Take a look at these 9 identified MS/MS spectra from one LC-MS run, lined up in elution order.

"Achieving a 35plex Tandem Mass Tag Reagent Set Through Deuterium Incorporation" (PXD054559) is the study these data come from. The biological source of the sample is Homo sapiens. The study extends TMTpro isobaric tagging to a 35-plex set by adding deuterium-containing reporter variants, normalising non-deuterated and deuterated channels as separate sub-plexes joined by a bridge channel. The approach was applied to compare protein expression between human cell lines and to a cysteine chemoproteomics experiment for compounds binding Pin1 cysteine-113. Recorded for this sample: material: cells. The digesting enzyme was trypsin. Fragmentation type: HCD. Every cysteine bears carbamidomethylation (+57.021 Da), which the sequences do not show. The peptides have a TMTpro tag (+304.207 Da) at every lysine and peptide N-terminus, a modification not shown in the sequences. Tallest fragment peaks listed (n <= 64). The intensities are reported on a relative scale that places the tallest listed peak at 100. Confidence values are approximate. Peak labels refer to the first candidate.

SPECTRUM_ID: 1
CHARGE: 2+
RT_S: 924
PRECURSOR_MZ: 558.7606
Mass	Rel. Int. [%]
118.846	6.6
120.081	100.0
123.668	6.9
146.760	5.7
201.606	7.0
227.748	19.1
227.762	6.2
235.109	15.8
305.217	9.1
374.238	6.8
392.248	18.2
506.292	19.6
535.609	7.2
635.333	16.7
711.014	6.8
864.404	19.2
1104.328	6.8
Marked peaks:
- imm. F, 120.081
- b2, 506.292
- b5, 864.404
- b1, 392.248
- b3, 635.333
- y2-H2O, 235.109
- tag ion, 305.217
Sequence: SNENDFS (90%)
Modified residues: only the fixed ones
Calculated mass: 1115.5056 Da
Precursor error: +1.0 ppm
Bonds covered: 4 of 6

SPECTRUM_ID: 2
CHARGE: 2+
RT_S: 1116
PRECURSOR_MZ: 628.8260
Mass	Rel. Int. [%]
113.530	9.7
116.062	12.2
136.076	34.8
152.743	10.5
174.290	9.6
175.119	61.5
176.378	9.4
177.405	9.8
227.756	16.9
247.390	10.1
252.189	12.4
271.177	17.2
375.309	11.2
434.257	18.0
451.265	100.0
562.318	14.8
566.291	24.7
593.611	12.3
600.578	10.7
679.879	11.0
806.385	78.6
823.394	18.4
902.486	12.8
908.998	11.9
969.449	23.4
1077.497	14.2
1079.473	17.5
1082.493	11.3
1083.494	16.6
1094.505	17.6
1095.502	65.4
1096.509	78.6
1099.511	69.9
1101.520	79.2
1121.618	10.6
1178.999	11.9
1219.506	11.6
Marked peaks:
- y3, 451.265
- b4, 806.385
- y1, 175.119
- imm. Y, 136.076
- y4, 566.291
- b5, 969.449
- y6, 823.394
- b1, 434.257
- y2-NH3, 271.177
- b2, 562.318
Sequence: EQEDYIR (99%)
Modified residues: only the fixed ones
Calculated mass: 1255.6369 Da
Precursor error: +0.4 ppm
Bonds covered: 6 of 6

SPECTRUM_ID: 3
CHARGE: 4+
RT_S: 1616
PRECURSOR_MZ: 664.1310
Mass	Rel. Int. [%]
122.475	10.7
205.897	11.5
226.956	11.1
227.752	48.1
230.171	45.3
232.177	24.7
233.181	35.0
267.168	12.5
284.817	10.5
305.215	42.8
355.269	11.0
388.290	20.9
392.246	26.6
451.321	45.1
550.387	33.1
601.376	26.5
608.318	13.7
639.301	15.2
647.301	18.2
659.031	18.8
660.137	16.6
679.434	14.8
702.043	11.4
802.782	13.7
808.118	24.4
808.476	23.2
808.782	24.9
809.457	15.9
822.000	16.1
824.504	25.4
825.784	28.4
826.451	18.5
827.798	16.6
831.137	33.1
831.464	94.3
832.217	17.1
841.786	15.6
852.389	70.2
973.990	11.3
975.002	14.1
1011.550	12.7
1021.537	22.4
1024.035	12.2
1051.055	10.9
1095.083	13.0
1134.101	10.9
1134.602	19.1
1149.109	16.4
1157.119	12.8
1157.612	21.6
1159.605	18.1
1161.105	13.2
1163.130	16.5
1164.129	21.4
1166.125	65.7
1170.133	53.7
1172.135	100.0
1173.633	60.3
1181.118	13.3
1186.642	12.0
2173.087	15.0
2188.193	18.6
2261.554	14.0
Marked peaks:
- b5, 852.389
- y1, 451.321
- tag ion, 305.215
- y2, 550.387
- b1, 392.246
- y7+++, 601.376
- y4, 808.476
- b9+++, 659.031
- y3, 679.434
- b3, 608.318
- b10+++, 702.043
Sequence: SSEEDKKEEEVK (99%)
Modified residues: only the fixed ones
Calculated mass: 2652.4964 Da
Precursor error: -0.6 ppm
Bonds covered: 7 of 11

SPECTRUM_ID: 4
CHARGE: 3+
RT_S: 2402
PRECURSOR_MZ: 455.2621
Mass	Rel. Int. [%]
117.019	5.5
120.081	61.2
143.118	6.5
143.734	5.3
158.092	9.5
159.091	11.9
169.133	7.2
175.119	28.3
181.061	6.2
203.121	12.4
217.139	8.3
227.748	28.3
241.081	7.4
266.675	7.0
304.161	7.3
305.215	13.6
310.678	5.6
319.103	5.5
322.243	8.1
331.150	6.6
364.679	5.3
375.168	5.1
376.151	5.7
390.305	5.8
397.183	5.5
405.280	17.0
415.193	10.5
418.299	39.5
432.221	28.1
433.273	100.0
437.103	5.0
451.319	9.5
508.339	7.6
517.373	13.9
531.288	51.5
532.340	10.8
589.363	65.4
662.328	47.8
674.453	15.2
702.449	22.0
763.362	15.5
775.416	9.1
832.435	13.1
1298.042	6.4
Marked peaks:
- b1, 433.273
- b3, 589.363
- y4, 531.288
- y5, 662.328
- y1, 175.119
- y3, 432.221
- b4, 702.449
- a1, 405.280
- a4, 674.453
- tag ion, 305.215
- y7, 832.435
- b2, 532.340
- y3-NH3, 415.193
- y1-NH3, 158.092
- y6, 775.416
- y2, 304.161
Sequence: QVGLMVQER (99%)
Modified residues: only the fixed ones
Calculated mass: 1362.7614 Da
Precursor error: +2.2 ppm
Bonds covered: 8 of 8

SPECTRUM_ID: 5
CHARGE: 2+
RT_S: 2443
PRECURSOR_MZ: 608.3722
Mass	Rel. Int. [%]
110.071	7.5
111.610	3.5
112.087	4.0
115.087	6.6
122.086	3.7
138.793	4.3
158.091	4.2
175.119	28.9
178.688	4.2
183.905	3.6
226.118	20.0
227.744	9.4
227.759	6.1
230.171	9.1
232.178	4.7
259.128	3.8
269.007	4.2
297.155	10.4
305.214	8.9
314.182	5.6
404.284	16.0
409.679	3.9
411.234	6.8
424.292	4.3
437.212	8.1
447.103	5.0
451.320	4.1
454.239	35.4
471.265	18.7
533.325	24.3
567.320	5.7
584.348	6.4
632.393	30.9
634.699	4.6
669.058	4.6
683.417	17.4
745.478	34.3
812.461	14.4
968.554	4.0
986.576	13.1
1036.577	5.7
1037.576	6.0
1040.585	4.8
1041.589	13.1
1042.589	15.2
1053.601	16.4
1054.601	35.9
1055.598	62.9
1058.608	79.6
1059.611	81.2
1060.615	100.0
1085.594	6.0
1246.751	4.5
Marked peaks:
- y4-NH3, 454.239
- b4, 745.478
- b3, 632.393
- y1, 175.119
- b2, 533.325
- y4, 471.265
- y6, 683.417
- b1, 404.284
- y7, 812.461
- internal PQA, 297.155
- tag ion, 305.214
- y5, 584.348
- y5-NH3, 567.320
- y1-NH3, 158.091
- imm. R-NH3, 112.087
Sequence: VEVLPQAR (99%)
Modified residues: only the fixed ones
Calculated mass: 1214.7308 Da
Precursor error: -0.8 ppm
Bonds covered: 5 of 7

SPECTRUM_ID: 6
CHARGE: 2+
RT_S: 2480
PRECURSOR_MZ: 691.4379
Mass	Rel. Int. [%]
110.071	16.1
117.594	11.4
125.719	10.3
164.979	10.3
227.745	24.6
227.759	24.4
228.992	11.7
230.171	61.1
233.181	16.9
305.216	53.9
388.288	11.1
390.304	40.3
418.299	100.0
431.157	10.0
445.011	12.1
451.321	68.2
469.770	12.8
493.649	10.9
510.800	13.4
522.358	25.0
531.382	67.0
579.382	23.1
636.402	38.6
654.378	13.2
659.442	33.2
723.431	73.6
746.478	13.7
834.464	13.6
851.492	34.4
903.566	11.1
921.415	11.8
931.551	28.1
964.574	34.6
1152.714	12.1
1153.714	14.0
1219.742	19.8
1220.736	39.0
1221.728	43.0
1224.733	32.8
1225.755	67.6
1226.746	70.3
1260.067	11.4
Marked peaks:
- b1, 418.299
- y5, 723.431
- y1, 451.321
- b2, 531.382
- tag ion, 305.216
- a1, 390.304
- y4, 636.402
- y7, 964.574
- y6, 851.492
- b3, 659.442
- b7, 931.551
- y2, 522.358
- y3, 579.382
- b4, 746.478
- y6-NH3, 834.464
Sequence: LLQSGGAK (99%)
Modified residues: only the fixed ones
Calculated mass: 1380.8586 Da
Precursor error: +1.9 ppm
Bonds covered: 7 of 7

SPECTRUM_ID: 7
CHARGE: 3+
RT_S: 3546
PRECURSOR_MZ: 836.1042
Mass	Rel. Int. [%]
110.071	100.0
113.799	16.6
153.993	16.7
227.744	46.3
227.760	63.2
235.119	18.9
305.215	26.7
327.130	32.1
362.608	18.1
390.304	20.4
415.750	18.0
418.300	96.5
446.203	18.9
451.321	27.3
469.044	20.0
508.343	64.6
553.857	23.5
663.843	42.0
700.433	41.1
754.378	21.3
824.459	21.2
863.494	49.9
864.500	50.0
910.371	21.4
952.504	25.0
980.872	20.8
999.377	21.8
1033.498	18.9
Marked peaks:
- imm. H, 110.071
- b1, 418.300
- y2, 508.343
- b5 13C, 864.500
- b5, 863.494
- b9++, 663.843
- b4, 700.433
- internal PND, 327.130
- y1, 451.321
- tag ion, 305.215
- y5, 952.504
- a1, 390.304
- internal PQGY, 446.203
- internal HP, 235.119
Sequence: LPQGYHPNDVEEEWGK (90%)
Modified residues: only the fixed ones
Calculated mass: 2505.2785 Da
Precursor error: +4.9 ppm
Bonds covered: 7 of 15

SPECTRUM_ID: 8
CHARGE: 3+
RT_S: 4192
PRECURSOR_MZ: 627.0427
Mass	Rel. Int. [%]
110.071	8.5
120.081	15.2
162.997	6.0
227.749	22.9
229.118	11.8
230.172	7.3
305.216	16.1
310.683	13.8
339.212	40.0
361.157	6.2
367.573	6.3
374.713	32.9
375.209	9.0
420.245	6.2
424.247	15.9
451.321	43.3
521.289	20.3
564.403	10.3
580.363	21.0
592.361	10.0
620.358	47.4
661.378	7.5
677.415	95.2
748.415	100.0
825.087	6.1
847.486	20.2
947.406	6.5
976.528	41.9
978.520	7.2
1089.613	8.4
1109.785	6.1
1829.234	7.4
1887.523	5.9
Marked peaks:
- b4, 748.415
- y3, 677.415
- b3, 620.358
- y1, 451.321
- b6, 976.528
- y3++, 339.212
- y2, 580.363
- b2, 521.289
- b5, 847.486
- tag ion, 305.216
- internal VE, 229.118
- a3, 592.361
- b7, 1089.613
- b1, 420.245
Sequence: DTVQVELIPEK (99%)
Modified residues: only the fixed ones
Calculated mass: 1878.0959 Da
Precursor error: +5.5 ppm
Bonds covered: 10 of 10

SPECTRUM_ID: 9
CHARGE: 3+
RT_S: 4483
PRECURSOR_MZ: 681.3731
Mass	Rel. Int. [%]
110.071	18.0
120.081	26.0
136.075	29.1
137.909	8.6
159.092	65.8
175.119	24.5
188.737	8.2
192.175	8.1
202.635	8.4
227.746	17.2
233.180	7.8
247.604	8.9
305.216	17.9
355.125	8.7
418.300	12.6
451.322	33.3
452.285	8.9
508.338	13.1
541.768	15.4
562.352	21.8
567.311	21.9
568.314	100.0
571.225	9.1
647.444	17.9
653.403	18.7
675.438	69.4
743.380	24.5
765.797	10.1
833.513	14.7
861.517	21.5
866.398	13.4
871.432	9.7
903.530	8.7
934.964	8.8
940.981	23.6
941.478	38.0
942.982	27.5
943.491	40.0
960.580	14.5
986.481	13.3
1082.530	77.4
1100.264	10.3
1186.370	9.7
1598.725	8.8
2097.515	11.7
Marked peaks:
- y12, 1082.530
- b4, 675.438
- imm. W, 159.092
- y8, 743.380
- y1, 175.119
- b3, 562.352
- b5, 861.517
- tag ion, 305.216
- a4, 647.444
- y12++, 541.768
- b6, 960.580
- b1, 418.300
- y9, 871.432
Sequence: LGSLWVPGGQGGSGNPVR (90%)
Modified residues: only the fixed ones
Calculated mass: 2041.1030 Da
Precursor error: -2.7 ppm
Bonds covered: 8 of 17